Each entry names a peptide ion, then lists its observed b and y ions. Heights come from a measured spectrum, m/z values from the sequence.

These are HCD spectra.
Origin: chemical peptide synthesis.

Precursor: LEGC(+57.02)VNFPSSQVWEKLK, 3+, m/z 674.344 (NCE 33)
{1201.658, 100} "y10"
{601.332, 51} "y10^2+"
{243.134, 45} "b2"
{703.414, 38} "y5"
{674.867, 21} "y11^2+"
{1104.605, 20} "y9"
{388.292, 18} "y3"
{802.482, 17} "y6"
{1017.573, 17} "y8"
{517.334, 16} "y4"
{889.948, 16} "y15^2+"
{147.113, 15} "y1"
{260.197, 12} "y2"
{1348.726, 12} "y11"
{1462.769, 11} "y12"
{300.155, 9} "b3"
{731.888, 9} "y12^2+"
{930.541, 8} "y7"
{460.186, 7} "b4"
{673.297, 6} "b6"
{781.422, 6} "y13^2+"
{820.366, 6} "b7"
{552.806, 4} "y9^2+"
{954.470, 4} "y16^2+"
{509.290, 3} "y8^2+"
{559.254, 3} "b5"
{861.438, 3} "y14^2+"

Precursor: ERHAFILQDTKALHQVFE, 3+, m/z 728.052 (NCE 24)
{295.129, 100} "y2"
{944.513, 100} "b16^2+"
{830.950, 75} "b14^2+"
{148.060, 50} "y1"
{762.420, 50} "b13^2+"
{894.979, 50} "b15^2+"
{434.245, 25} "b7^2+"
{498.275, 25} "b8^2+"
{536.793, 25} "y9^2+"
{670.359, 25} "b11^2+"
{754.399, 25} "b6"

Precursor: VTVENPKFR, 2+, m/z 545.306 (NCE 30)
{495.772, 100} "y8^2+"
{790.421, 77} "y6"
{445.248, 72} "y7^2+"
{201.123, 68} "b2"
{547.335, 68} "y4"
{661.378, 57} "y5"
{175.119, 45} "y1"
{990.537, 23} "y8"
{395.714, 15} "y6^2+"
{331.193, 13} "y5^2+"
{322.187, 11} "y2"
{429.234, 9} "b4"
{915.493, 9} "b8"
{543.277, 4} "b5"
{300.192, 2} "b3"
{450.282, 2} "y3"

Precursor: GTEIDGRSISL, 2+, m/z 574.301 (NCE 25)
{747.400, 100} "y7"
{219.134, 66} "y2"
{929.469, 55} "b9"
{860.484, 53} "y8"
{288.119, 36} "b3"
{632.373, 32} "y6"
{989.526, 20} "y9"
{159.076, 16} "b2"
{132.102, 14} "y1"
{401.203, 12} "b4"
{1016.501, 12} "b10"
{495.267, 9} "y9^2+"
{508.754, 9} "b10^2+"
{816.385, 8} "b8"
{516.230, 5} "b5"
{465.238, 4} "b9^2+"
{430.745, 3} "y8^2+"
{545.791, 3} "y10^2+"
{374.203, 2} "y7^2+"
{408.696, 2} "b8^2+"
{575.351, 2} "y5"
{332.218, 1} "y3"

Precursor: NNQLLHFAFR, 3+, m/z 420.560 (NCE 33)
{339.180, 100} "y5^2+"
{540.293, 98} "y4"
{395.722, 57} "y6^2+"
{677.352, 44} "y5"
{393.224, 42} "y3"
{790.436, 22} "y6"
{175.119, 16} "y1"
{322.187, 15} "y2"
{452.264, 12} "y7^2+"
{229.093, 6} "b2"
{903.520, 6} "y7"
{270.650, 4} "y4^2+"
{357.152, 2} "b3"
{573.314, 2} "y9^2+"

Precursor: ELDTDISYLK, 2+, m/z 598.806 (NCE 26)
{954.478, 100} "y8"
{510.292, 71} "y4"
{738.403, 65} "y6"
{839.451, 46} "y7"
{623.376, 45} "y5"
{243.134, 27} "b2"
{147.113, 22} "y1"
{260.197, 20} "y2"
{423.260, 17} "y3"
{420.229, 7} "y7^2+"
{1067.562, 4} "y9"
{358.161, 3} "b3"
{477.743, 3} "y8^2+"
{534.285, 3} "y9^2+"
{574.235, 2} "b5"
{459.209, 1} "b4"

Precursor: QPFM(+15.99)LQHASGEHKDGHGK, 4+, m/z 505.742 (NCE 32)
{630.297, 100} "y12^2+"
{561.768, 87} "y11^2+"
{513.242, 71} "y5"
{389.701, 69} "y7^2+"
{485.234, 63} "b8^2+"
{549.927, 56} "y15^3+"
{526.249, 54} "y10^2+"
{500.915, 47} "y14^3+"
{598.950, 44} "y16^3+"
{641.337, 40} "y6"
{204.134, 38} "y2"
{750.869, 34} "y14^2+"
{420.534, 32} "y12^3+"
{398.215, 26} "y4"
{625.285, 25} "b17^3+"
{631.300, 22} "y17^3+"
{321.172, 21} "y6^2+"
{147.113, 19} "y1"
{621.782, 19} "b11^2+"
{694.327, 15} "y13^2+"
{482.733, 12} "y9^2+"
{633.307, 12} "b5"
{341.193, 6} "y3"
{778.395, 6} "y7"
{824.386, 6} "y15^2+"
{1051.492, 4} "y10"

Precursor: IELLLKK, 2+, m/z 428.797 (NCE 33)
{243.134, 100} "b2"
{614.460, 96} "y5"
{743.503, 78} "y6"
{275.208, 63} "y2"
{356.218, 53} "b3"
{388.292, 44} "y3"
{501.376, 34} "y4"
{147.113, 27} "y1"
{469.302, 10} "b4"
{307.734, 3} "y5^2+"
{372.255, 2} "y6^2+"

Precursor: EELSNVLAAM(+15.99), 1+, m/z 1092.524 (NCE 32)
{672.320, 100} "b6"
{237.090, 83} "y2"
{421.212, 65} "y4"
{259.092, 61} "b2"
{166.053, 57} "y1"
{372.177, 54} "b3"
{308.127, 38} "y3"
{856.441, 25} "b8"
{785.404, 23} "b7"
{573.251, 22} "b5"
{459.209, 14} "b4"
{520.280, 12} "y5"
{927.478, 10} "b9"

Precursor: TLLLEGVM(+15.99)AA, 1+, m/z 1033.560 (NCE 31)
{328.223, 100} "b3"
{308.127, 74} "y3"
{215.139, 62} "b2"
{627.371, 29} "b6"
{441.307, 23} "b4"
{726.440, 22} "b7"
{873.475, 16} "b8"
{407.196, 15} "y4"

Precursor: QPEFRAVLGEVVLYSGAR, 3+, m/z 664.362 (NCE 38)
{666.357, 100} "y6"
{553.273, 93} "y5"
{765.425, 64} "y7"
{175.119, 40} "y1"
{390.210, 36} "y4"
{864.494, 19} "y8"
{883.483, 17} "y16^2+"
{1050.558, 16} "y10"
{303.178, 12} "y3"
{818.962, 8} "y15^2+"
{226.119, 6} "b2"
{932.010, 6} "y17^2+"
{1163.642, 6} "y11"
{355.161, 2} "b3"
{993.536, 2} "y9"
{1127.584, 2} "b10"
{246.156, 1} "y2"

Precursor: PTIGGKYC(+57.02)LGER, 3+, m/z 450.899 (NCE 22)
{576.795, 100} "y10^2+"
{627.319, 67} "y11^2+"
{520.253, 52} "y9^2+"
{199.108, 19} "b2"
{491.742, 7} "y8^2+"
{181.095, 5} "y3^2+"
{361.183, 5} "y3"
{474.267, 5} "y4"
{634.298, 5} "y5"
{797.361, 5} "y6"
{399.184, 2} "y6^2+"

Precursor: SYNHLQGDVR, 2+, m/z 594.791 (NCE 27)
{274.187, 100} "y2"
{915.396, 48} "b8"
{469.744, 25} "y8^2+"
{574.294, 23} "y5"
{687.378, 22} "y6"
{615.289, 16} "b5"
{412.722, 15} "y7^2+"
{502.204, 13} "b4"
{824.437, 11} "y7"
{446.236, 9} "y4"
{743.347, 8} "b6"
{938.480, 7} "y8"
{551.275, 6} "y9^2+"
{175.119, 5} "y1"
{251.103, 5} "b2"
{1014.464, 2} "b9"
{365.146, 1} "b3"

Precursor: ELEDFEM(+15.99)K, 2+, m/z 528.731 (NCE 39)
{294.148, 100} "y2"
{147.113, 51} "y1"
{685.286, 40} "y5"
{570.259, 39} "y4"
{423.191, 29} "y3"
{243.134, 26} "b2"
{814.329, 23} "y6"
{285.633, 9} "y4^2+"